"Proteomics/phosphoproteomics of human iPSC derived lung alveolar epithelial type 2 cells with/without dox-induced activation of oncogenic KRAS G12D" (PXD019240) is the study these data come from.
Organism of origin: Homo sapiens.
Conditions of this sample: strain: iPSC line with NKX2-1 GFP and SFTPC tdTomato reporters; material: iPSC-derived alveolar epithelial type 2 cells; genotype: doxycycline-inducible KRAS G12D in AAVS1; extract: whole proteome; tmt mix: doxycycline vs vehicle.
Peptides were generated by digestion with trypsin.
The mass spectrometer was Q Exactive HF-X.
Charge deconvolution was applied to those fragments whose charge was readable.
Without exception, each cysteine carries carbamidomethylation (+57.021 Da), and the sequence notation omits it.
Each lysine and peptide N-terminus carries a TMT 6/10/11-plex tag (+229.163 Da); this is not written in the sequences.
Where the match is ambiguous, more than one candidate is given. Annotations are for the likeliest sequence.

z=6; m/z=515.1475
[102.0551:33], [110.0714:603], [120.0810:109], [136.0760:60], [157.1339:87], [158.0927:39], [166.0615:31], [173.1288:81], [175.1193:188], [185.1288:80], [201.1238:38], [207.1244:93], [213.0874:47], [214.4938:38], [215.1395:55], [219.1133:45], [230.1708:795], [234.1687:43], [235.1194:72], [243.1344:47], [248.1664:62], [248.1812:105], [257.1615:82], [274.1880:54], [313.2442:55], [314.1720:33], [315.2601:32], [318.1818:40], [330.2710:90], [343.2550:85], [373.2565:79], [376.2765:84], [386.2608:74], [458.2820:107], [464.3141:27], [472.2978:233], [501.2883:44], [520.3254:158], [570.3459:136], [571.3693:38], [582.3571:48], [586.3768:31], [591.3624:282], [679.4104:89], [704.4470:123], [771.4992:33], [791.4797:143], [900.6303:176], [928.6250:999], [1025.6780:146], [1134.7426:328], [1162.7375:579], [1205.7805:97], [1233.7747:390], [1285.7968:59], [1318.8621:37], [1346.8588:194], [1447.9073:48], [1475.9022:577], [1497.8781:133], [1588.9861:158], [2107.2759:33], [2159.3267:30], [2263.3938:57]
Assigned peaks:
- y1, 175.12
- y2, 274.19
- y3, 373.26
- y4, 520.33
- y5, 591.36
- y6, 704.45
- y7, 791.48
- y9, 1285.80
- y11, 1497.88
- b1, 343.26
- b2, 472.30
- b3, 571.37
- b4, 928.63
- b5, 1025.68
- b6, 1162.74
- b7, 1233.77
- b8, 1346.86
- b9, 1475.90
- b10, 1588.99
- y1-NH3, 158.09
- y2-NH3, 257.16
- a1, 315.26
- a4, 900.63
- a6, 1134.74
- a7, 1205.78
- a8, 1318.86
- a9, 1447.91
- internal AL-CO, 157.13
- internal SL-CO, 173.13
- internal AL, 185.13
- internal SL, 201.12
- internal PH-CO, 207.12
- internal PD, 213.09
- internal LE-CO, 215.14
- internal AF, 219.11
- internal PH, 235.12
- internal LE, 243.13
- internal ALE, 314.17
- internal AFV, 318.18
- internal PDK, 570.35
- internal KHS, 582.36
- internal EVK, 586.38
- imm E, 102.06
- imm H, 110.07
- imm F, 120.08
- cleaved tag, 230.17
Peptide call: LEVKPHALELPDKHSLAFVVR (confidence 99%)
PTMs: only the fixed ones; Molecular formula: C135[13C]12H240N33[15N]3O35; Monoisotopic mass: 3084.8420 Da; Precursor mass error: -0.2 ppm; Share of listed intensity explained: 88%; Bonds covered: 18 of 20; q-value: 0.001; From protein: Ribosomal protein uL30-like (RPL7L1, Q6DKI1); Position in protein: 81-101; Taxon: Homo sapiens